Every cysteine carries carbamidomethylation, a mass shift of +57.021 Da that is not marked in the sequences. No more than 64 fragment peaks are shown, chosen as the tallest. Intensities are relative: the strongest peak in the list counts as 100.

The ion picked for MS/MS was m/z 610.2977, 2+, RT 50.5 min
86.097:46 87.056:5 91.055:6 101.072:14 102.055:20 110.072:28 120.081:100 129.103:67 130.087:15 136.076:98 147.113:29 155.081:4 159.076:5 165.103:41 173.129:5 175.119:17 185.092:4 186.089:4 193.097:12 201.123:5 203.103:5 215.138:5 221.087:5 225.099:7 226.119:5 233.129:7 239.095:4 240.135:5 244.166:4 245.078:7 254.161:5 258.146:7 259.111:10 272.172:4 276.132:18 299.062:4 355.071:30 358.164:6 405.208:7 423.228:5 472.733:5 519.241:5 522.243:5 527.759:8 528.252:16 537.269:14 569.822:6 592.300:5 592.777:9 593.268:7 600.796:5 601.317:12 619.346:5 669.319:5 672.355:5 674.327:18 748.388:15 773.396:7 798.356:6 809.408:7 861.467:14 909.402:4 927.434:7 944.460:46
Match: FQGNVHNFEK [99%]
Modifications: none; Formula: C55H78N16O16; Mass error: +2.2 ppm; Backbone bonds with an ion: 6 of 9; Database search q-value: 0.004; Cleavage: one end was not made by the enzyme; Order taken from the database: F1-Q2, G3-N4, F8-E9
Annotated peaks: 147.11 (y1), 423.23 (y3), 537.27 (y4), 674.33 (y5), 773.40 (y6), 944.46 (y8), 472.73 (y8^2), 276.13 (b2), 129.10 (y1-18), 130.09 (y1-17), 258.15 (y2-18), 927.43 (y8-17), 527.76 (y9-18^2), 259.11 (b2-17), 528.25 (b5-18), 87.06 (Imm-N), 101.07 (Imm-Q), 102.06 (Imm-E), 110.07 (Imm-H), 120.08 (Imm-F)

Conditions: Sample source (organism): Homo sapiens. The protease used was trypsin. Fragmentation: HCD; instrument: Q Exactive HF.